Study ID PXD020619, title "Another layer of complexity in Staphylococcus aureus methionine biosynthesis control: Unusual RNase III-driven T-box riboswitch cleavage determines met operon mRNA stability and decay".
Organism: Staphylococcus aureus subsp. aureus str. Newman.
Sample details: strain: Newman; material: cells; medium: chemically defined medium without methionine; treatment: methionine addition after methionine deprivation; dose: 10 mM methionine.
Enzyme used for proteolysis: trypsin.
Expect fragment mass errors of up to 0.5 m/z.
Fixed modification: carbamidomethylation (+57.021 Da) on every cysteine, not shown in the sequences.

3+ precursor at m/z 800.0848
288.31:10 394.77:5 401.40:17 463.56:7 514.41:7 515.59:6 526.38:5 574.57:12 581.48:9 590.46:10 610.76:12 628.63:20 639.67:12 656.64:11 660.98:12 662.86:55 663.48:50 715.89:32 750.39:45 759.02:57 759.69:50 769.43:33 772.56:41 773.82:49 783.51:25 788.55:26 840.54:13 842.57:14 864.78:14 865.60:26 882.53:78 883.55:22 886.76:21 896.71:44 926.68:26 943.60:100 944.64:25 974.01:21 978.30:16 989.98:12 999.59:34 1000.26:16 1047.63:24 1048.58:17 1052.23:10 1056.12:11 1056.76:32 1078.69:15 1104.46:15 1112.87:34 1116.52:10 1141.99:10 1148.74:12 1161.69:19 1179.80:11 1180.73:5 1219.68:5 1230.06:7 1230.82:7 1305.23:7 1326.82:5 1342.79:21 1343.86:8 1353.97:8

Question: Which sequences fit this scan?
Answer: YAYQNEIPVTYLGNGSNIIIR (0.99)

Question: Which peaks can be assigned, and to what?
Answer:
m/z 288.31: y2
m/z 401.40: y3
m/z 514.41: y4
m/z 628.63: y5
m/z 772.56: y7
m/z 886.76: y8
m/z 943.60: y9
m/z 1056.76: y10
m/z 1219.68: y11
m/z 610.76: y11 2+
m/z 660.98: y12 2+
m/z 759.02: y14 2+
m/z 526.38: b4
m/z 769.43: b6
m/z 882.53: b7
m/z 1078.69: b9
m/z 1179.80: b10
m/z 590.46: b10 2+
m/z 1342.79: b11
m/z 842.57: b15 2+
m/z 999.59: b18 2+
m/z 1056.12: b19 2+
m/z 1112.87: b20 2+
m/z 926.68: y9-NH3
m/z 1161.69: b10-H2O
m/z 581.48: b10-H2O 2+
m/z 662.86: b11-H2O 2+
m/z 883.55: b7 iso1
m/z 944.64: y9 iso1
m/z 1180.73: b10 iso1
m/z 1343.86: b11 iso1